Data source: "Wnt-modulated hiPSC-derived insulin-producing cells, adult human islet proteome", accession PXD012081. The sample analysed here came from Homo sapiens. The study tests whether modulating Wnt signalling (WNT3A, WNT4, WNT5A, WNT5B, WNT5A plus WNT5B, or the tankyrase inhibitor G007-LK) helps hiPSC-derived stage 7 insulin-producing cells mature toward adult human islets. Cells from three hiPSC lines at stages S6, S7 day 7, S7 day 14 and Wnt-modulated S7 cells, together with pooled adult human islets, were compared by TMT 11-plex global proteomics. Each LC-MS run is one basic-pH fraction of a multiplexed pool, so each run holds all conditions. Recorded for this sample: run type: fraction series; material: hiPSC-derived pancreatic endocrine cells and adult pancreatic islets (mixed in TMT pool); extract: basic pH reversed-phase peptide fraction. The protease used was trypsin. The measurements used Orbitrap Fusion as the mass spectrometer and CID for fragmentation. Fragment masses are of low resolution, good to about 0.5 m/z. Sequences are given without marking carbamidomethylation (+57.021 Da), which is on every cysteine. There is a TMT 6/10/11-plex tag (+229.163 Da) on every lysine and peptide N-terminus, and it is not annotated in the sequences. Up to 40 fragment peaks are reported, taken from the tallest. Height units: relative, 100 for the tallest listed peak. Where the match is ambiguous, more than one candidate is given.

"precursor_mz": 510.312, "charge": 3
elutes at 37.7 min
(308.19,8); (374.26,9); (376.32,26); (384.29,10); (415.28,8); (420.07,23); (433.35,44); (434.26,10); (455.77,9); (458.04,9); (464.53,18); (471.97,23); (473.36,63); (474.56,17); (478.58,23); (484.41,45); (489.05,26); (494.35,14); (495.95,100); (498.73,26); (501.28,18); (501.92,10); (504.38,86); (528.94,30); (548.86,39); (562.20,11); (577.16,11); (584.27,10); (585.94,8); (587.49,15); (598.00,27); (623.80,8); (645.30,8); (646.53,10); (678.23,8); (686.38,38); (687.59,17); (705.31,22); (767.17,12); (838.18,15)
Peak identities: y1 = 376.32, y2 = 473.36, y3 = 587.49, y6++ = 458.04, b3++ = 308.19, b5++ = 415.28, b6++ = 471.97, b7++ = 528.94, parent-H2O+++ = 504.38, y2 iso1 = 474.56
ID: NRDTLINPK (confidence 98%)
Chemical formula: C61[13C]8H119N17[15N]2O19
Cleavages seen: 5 of 8
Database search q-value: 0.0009
Protein: Transient receptor potential cation channel subfamily M member 4 (TRPM4, Q8TD43)
Position in protein: 196-204
Protein's organism: Homo sapiens
Observed mass: 1527.914 Da
Stretches of unproven order: N1-D3, T4-L5